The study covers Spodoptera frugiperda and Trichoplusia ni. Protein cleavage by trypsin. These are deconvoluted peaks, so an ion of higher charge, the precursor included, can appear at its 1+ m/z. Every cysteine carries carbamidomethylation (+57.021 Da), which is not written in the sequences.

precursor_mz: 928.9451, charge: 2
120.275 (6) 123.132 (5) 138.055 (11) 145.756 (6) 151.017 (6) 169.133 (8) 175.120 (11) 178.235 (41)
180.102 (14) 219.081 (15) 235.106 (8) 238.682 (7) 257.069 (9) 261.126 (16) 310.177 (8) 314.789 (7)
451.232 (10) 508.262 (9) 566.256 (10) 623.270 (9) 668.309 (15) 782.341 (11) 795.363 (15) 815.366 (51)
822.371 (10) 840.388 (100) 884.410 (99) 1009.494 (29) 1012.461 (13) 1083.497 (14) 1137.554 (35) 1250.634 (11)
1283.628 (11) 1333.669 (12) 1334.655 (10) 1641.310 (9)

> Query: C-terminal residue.
Arginine [R].

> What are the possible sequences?
AM(+15.99)LQM(+15.99)IQTLQTDFER, 99%

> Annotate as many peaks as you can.
175.120 y1; 219.081 b2; 451.232 y3; 566.256 y4; 795.363 y6; 1009.494 y8; 1137.554 y9; 1250.634 y10; 1333.669 y11-64

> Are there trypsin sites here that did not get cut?
There are none.

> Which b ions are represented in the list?
b2.

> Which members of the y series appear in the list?
y1, y3, y4, y6, y8, y9 and y10.

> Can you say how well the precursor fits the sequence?
A theoretical m/z of 928.9477 puts the error at -2.8 ppm.